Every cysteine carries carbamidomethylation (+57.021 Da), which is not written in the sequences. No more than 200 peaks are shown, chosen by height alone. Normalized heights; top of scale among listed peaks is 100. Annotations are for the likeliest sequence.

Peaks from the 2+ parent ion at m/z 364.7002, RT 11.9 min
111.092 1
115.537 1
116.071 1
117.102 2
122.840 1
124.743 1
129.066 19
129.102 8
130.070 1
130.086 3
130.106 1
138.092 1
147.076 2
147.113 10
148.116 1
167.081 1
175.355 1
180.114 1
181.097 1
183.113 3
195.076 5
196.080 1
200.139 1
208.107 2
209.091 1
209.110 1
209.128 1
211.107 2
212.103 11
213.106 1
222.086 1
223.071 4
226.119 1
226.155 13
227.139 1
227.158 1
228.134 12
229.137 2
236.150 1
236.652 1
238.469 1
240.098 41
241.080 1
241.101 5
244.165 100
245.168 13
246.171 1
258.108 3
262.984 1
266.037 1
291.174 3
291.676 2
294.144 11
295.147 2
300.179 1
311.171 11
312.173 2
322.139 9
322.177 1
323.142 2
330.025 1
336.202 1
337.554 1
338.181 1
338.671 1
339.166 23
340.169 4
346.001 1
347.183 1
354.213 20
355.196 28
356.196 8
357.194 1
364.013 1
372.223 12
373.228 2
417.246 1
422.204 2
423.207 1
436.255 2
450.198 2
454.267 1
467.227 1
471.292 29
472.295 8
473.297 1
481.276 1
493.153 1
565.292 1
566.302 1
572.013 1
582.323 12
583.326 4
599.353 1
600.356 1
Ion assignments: 147.11 [y1+ +K]; 244.17 [y2+ +P]; 372.22 [y3+ +Q]; 471.29 [y4+ +V]; 236.15 [y4++]; 599.35 [y5+ +Q]; 300.18 [y5++]; 258.11 [b2+ +EQ]; 129.10 [y1-H2O+]; 130.09 [y1-NH3+]; 226.16 [y2-H2O+]; 227.14 [y2-NH3+]; 354.21 [y3-H2O+]; 355.20 [y3-NH3+]; 454.27 [y4-NH3+]; 582.32 [y5-NH3+]; 240.10 [b2-H2O+]; 241.08 [b2-NH3+]; 339.17 [b3-H2O+]; 467.23 [b4-H2O+]; 200.14 [int QV-CO]; 226.12 [int QP]; 228.13 [int QV]; 130.11 [y1-H2O+ iso1]; 148.12 [y1+ iso1]; 227.16 [y2-H2O+ iso1]; 229.14 [int QV iso1]; 241.10 [b2-H2O+ iso1]; 245.17 [y2+ iso1]; 246.17 [y2+ iso2]; 340.17 [b3-H2O+ iso1]; 356.20 [y3-NH3+ iso1]; 373.23 [y3+ iso1]; 472.30 [y4+ iso1]; 473.30 [y4+ iso2]; 583.33 [y5-NH3+ iso1]; 600.36 [y5+ iso1]
Peptide call: EQVQPK
Est. probability: 99%
Modified residues: none | Share of listed intensity explained: 76% | Bonds covered: 5 of 5 | Protein match: Ubiquitin-conjugating enzyme E2 E2 (UBE2E2, Q96LR5)

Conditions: The biological source of the sample is Homo sapiens. Protease: trypsin. The peptide ions were fragmented by HCD.